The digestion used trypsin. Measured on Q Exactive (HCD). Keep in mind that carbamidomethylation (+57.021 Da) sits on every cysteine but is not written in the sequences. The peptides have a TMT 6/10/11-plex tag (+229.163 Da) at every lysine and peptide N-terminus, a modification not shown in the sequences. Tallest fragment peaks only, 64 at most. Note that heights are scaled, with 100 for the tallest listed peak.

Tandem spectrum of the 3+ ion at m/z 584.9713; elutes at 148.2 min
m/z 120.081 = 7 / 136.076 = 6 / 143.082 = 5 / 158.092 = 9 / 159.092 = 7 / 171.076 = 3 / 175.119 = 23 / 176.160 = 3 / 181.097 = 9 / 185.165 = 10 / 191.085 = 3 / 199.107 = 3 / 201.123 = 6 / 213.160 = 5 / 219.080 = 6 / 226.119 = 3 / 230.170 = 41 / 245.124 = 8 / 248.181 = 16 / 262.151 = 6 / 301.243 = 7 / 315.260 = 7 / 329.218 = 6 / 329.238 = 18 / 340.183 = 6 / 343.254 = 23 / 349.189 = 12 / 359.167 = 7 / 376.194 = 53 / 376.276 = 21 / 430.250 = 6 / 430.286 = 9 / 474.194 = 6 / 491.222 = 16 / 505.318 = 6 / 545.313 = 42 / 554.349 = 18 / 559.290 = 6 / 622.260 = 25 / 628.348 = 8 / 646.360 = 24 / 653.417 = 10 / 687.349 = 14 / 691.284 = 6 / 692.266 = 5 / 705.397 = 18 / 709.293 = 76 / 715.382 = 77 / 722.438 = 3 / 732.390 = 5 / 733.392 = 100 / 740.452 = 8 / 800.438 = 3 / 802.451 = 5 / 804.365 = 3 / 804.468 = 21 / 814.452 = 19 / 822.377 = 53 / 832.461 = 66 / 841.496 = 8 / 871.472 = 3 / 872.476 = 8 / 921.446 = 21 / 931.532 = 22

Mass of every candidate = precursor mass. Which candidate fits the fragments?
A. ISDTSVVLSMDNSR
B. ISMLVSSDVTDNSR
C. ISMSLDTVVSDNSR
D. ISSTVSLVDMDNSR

Candidate A. For the b and y ions, the match counts are 15 for A, 6 for B, 6 for C and 8 for D.

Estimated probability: 0.99
Annotation: b5 at 733.392; b5-H2O at 715.382; y6 at 709.293; b6 at 832.461; y7 at 822.377; y3 at 376.194; b3 at 545.313; intact tag at 230.170; y5 at 622.260; b4 at 646.360; b1 at 343.254; y1 at 175.119; b7 at 931.532; y8 at 921.446; a6 at 804.468; b6-H2O at 814.452; a5 at 705.397; y4 at 491.222; int(VL-CO) at 185.165; b2 at 430.286; y1-NH3 at 158.092; b4-H2O at 628.348; y2-NH3 at 245.124; y3-NH3 at 359.167; a1 at 315.260; y4-NH3 at 474.194; int(LS) at 201.123; y2 at 262.151; y6-H2O at 691.284; int(SM) at 219.080; int(VL) at 213.160; y6-NH3 at 692.266; int(SM-CO) at 191.085; y7-H2O at 804.365